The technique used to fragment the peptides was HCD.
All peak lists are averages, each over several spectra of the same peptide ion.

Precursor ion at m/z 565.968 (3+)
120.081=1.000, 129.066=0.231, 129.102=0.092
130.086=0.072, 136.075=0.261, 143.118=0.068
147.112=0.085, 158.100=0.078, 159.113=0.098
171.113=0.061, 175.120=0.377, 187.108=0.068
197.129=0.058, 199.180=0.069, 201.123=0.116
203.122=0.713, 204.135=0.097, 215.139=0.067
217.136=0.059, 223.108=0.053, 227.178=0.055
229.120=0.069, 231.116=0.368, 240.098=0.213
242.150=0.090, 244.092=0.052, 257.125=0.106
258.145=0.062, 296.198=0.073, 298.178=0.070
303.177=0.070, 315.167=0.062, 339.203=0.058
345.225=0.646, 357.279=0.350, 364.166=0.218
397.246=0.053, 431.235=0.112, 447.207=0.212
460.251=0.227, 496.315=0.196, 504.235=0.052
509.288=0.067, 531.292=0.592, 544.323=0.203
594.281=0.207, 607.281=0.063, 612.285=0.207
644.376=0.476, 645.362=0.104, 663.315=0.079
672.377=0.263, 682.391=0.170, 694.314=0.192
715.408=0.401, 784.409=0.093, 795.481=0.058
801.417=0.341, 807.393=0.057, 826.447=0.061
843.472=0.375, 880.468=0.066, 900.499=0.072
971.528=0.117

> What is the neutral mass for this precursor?
Subtract 1.00728 from the m/z and multiply the result by 3: 1694.882 Da.

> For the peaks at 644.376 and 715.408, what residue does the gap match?
For a gap of 71.032, the match is alanine (A), with residue mass 71.037.

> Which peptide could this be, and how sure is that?
MVFSFIQQALADGLR - firm, 99%

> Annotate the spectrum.
120.081 (imm. F) | 203.122 (a2) | 345.225 (y3) | 531.292 (y5) | 644.376 (y6) | 715.408 (y7) | 175.120 (y1) | 843.472 (y8) | 231.116 (b2) | 460.251 (y4) | 447.207 (b4-H2O) | 594.281 (b5-H2O) | 612.285 (b5) | 971.528 (y9) | 257.125 (internal QQ) | 242.150 (internal IQ) | 143.118 (internal GL-CO) | 171.113 (internal GL) | 826.447 (y8-NH3) | 244.092 (internal ADG)

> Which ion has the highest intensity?
That's imm. F at m/z 120.081, in other words the immonium ion of phenylalanine.

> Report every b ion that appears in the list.
b2 and b5.